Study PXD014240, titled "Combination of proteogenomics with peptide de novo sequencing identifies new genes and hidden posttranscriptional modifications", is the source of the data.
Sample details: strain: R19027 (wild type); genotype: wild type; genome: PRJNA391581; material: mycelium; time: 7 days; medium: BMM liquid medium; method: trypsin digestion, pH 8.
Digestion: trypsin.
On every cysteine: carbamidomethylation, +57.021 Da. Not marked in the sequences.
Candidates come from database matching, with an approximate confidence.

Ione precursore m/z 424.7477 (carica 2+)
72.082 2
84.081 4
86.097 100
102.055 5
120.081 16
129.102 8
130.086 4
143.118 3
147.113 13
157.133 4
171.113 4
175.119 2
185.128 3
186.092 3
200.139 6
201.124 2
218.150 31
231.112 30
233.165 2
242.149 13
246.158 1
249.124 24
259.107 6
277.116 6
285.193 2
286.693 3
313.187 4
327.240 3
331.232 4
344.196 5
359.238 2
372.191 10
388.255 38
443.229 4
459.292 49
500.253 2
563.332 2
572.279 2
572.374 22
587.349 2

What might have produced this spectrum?
EFLAGIAK
Match probability: 99%
Close rivals: none

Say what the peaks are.
84.081 -> immonium K-17, 86.097 -> immonium L/I, 102.055 -> a(1), 120.081 -> immonium F, 129.102 -> y(1)-18, 130.086 -> y(1)-17, 143.118 -> int GI-28, 147.113 -> y(1), 157.133 -> int LA-28, 171.113 -> int GI, 185.128 -> int LA, 200.139 -> y(2)-18, 201.124 -> y(2)-17, 218.150 -> y(2), 242.149 -> int LAG, 249.124 -> a(2), 259.107 -> b(2)-18, 277.116 -> b(2), 286.693 -> y(6)^2, 313.187 -> int AGIA, 331.232 -> y(3), 372.191 -> b(3)-18, 388.255 -> y(4), 443.229 -> b(4)-18, 459.292 -> y(5), 500.253 -> b(5)-18, 572.374 -> y(6)